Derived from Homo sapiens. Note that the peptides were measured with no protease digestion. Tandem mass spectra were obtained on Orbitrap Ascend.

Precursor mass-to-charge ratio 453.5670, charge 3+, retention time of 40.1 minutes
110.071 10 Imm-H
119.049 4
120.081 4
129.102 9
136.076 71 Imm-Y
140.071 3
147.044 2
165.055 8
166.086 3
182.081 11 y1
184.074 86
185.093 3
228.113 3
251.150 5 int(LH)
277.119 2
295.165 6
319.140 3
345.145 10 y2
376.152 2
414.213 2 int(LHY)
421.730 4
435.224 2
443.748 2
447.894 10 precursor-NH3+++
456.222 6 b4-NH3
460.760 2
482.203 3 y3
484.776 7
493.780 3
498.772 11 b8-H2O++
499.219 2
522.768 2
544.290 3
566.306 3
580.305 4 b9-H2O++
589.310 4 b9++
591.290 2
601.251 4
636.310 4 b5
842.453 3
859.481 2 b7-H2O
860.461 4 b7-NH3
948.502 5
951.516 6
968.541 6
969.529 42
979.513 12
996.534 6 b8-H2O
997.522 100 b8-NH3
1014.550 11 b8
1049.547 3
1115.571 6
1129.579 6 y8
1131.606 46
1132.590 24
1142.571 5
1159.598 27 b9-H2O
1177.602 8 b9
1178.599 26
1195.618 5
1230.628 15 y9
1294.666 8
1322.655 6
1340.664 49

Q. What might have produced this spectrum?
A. QTSRYKLHYY [99%]